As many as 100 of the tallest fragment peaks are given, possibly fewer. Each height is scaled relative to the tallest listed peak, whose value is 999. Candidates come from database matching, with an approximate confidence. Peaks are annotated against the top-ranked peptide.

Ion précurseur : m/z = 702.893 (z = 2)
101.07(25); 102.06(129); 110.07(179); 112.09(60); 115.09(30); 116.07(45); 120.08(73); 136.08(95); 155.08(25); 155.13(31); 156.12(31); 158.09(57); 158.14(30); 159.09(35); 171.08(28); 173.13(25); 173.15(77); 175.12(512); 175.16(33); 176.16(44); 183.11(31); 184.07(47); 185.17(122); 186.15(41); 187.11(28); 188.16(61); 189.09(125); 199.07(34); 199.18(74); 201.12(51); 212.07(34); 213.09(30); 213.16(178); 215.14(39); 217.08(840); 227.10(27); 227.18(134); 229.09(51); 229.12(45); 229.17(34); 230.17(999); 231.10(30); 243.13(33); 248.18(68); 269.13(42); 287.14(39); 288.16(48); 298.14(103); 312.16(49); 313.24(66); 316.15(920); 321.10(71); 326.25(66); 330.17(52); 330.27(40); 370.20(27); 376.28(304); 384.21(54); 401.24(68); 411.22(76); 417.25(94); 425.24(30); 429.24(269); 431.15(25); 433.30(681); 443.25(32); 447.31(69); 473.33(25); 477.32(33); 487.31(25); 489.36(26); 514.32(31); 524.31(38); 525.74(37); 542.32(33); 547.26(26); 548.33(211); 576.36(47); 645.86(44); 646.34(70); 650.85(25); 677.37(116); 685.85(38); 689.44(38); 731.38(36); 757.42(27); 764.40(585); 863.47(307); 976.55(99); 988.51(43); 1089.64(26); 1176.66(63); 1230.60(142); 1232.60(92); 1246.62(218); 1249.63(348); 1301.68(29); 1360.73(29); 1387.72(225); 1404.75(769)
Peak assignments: 102.06 (E immonium) | 185.17 (internal-VL-CO) | 187.11 (internal-VS) | 189.09 (a2) | 199.07 (b2-H2O) | 199.18 (internal-LL-CO) | 201.12 (internal-EV-CO) | 213.16 (internal-VL) | 217.08 (b2) | 227.18 (internal-LL) | 229.12 (internal-EV) | 230.17 (intact tag) | 288.16 (a3) | 298.14 (b3-H2O) | 316.15 (b3) | 326.25 (internal-VLL) | 376.28 (y1) | 401.24 (a4) | 411.22 (b4-H2O) | 429.24 (b4) | 433.30 (y2) | 514.32 (a5) | 524.31 (b5-H2O) | 542.32 (b5) | 548.33 (y3) | 677.37 (y4) | 764.40 (y5) | 863.47 (y6) | 976.55 (y7) | 1089.64 (y8)
Best candidate: SEVLLVSEDGK[TMT6plex] [near certain]
Mods: a TMT 6/10/11-plex tag on K11
Backbone bonds with an ion: 9 of 10
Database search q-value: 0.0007
Protein match: N-acetyl-D-glucosamine kinase (NAGK, Q9UJ70)
Protein positions: 15-25
Organism: Homo sapiens
Observed mass: 1403.771 Da
Order not shown by the fragments: S1-E2

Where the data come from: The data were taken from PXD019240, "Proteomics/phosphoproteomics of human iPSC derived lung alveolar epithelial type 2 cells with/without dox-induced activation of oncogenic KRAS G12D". The sample originates from Homo sapiens. Recorded for this sample: strain: iPSC line with NKX2-1 GFP and SFTPC tdTomato reporters; material: iPSC-derived alveolar epithelial type 2 cells; genotype: doxycycline-inducible KRAS G12D in AAVS1; extract: whole proteome; tmt mix: doxycycline vs vehicle. The proteins were cleaved with trypsin. Measured on Q Exactive HF-X. Note that fragments of known charge are reported as if singly charged.